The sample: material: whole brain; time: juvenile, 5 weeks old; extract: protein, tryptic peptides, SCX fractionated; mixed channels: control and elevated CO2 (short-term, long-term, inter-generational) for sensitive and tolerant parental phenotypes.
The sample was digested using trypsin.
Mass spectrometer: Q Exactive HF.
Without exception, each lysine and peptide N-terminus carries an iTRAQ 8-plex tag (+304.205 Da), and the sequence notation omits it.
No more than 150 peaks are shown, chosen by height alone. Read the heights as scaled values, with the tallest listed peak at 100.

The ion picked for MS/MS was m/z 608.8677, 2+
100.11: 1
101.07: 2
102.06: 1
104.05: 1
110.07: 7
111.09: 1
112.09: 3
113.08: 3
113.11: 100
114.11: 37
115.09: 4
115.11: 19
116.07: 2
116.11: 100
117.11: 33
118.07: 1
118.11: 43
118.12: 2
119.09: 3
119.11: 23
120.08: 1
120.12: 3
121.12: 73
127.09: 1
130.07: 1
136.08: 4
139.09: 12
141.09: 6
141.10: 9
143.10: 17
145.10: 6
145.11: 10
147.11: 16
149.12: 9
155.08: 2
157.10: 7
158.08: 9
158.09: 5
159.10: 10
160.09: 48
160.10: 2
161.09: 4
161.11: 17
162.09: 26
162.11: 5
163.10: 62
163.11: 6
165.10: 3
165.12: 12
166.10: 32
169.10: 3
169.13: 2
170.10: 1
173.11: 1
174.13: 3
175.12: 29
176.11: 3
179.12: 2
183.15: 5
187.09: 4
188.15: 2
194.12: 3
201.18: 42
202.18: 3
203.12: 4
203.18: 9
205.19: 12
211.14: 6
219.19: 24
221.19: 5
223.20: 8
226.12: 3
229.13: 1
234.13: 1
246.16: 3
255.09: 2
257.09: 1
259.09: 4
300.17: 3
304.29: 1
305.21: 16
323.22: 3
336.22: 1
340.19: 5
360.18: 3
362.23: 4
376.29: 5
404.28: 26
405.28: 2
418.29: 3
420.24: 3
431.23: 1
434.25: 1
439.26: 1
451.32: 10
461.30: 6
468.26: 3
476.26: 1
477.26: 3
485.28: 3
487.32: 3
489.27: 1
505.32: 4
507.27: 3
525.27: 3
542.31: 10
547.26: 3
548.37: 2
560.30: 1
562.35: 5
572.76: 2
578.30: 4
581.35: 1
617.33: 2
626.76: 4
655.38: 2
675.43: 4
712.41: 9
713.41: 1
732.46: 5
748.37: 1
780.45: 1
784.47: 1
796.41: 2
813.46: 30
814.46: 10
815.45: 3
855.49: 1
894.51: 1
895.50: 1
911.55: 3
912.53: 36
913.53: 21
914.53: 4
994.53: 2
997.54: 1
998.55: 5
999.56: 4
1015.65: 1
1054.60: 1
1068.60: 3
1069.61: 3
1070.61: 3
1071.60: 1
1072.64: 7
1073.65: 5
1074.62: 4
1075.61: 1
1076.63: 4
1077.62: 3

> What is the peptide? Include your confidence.
VTGIGPAAAR [99%]

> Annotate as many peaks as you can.
175.12: y1, 246.16: y2, 485.28: y5, 542.31: y6, 712.41: y8, 813.46: y9, 404.28: b1, 505.32: b2, 562.35: b3, 675.43: b4, 732.46: b5, 158.09: y1-NH3, 229.13: y2-NH3, 300.17: y3-NH3, 468.26: y5-NH3, 525.27: y6-NH3, 487.32: b2-H2O, 376.29: a1, 112.09: imm. R-NH3, 305.21: cleaved tag, 113.11: reporter, 114.11: reporter, 115.11: reporter, 116.11: reporter, 117.11: reporter, 118.11: reporter, 118.12: reporter, 119.11: reporter, 120.12: reporter, 121.12: reporter, 405.28: b1 isotope, 713.41: y8 isotope, 814.46: y9 isotope

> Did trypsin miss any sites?
No missed cleavages.

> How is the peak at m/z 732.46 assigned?
The ion at m/z 732.46 is b5, corresponding to the first 5 residues (VTGIG), charge 1+.

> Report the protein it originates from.
DNA polymerase (A0A3Q1EGF6), residues 103 to 112.